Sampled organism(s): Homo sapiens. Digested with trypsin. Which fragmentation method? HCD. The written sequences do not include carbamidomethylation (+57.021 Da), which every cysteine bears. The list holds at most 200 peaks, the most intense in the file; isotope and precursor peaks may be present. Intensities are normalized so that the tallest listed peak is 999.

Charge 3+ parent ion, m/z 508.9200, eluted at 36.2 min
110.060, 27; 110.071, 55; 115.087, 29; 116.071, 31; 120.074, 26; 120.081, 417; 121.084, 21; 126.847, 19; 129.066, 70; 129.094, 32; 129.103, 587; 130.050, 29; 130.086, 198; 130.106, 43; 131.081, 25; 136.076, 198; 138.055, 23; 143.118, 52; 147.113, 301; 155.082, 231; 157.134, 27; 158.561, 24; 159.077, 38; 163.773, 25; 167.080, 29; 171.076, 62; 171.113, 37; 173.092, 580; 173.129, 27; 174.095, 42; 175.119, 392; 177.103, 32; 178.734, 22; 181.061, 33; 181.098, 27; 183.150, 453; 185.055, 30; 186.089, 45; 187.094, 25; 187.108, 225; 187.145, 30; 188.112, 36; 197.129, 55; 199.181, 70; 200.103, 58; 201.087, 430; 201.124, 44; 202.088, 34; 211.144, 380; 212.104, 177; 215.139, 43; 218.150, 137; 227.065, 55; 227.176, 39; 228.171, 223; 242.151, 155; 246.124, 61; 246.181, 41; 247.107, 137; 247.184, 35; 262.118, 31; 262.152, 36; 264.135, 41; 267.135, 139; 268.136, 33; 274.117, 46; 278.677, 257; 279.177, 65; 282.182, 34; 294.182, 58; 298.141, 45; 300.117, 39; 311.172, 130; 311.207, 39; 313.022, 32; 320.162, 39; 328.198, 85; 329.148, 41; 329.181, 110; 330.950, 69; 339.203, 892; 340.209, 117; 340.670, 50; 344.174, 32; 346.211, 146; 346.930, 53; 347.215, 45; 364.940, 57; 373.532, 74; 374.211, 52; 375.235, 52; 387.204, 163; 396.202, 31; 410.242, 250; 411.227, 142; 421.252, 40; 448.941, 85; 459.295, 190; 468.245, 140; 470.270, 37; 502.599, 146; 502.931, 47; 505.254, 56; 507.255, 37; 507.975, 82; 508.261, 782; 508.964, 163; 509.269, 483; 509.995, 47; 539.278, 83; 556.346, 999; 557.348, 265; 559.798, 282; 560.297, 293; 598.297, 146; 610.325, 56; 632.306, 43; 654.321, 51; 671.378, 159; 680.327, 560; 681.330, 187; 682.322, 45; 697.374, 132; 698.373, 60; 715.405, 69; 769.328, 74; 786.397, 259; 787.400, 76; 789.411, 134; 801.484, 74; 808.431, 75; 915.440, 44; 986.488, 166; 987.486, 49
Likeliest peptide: AEPLQAEDDPLQAK
Match probability: 0.90
Matched intensity: 42%
Backbone bonds with an ion: 12 of 13
Source protein: Defensin-6 (DEFA6, Q01524)
Protein positions: 19-32
Protein's organism: Homo sapiens
Observed mass: 1523.738 Da
Peak assignments:
129.103: y1-H2O
130.086: y1-NH3
130.106: y1-H2O 13C
147.113: y1
173.092: a2
174.095: a2 13C
201.087: b2
201.124: y2-NH3
202.088: b2 13C
218.150: y2
278.677: y5++
279.177: y5++ 13C
298.141: b3
328.198: y3-H2O
329.148: QAE internal
329.181: y3-NH3
339.203: PLQ internal
340.209: PLQ internal 13C
346.211: y3
347.215: y3 13C
410.242: PLQA internal
411.227: b4
459.295: y4
468.245: EPLQ internal
539.278: b5
556.346: y5
557.348: y5 13C
610.325: b6
654.321: y12-NH3++
671.378: y6
786.397: y7
787.400: y7 13C
915.440: y8
986.488: y9
987.486: y9 13C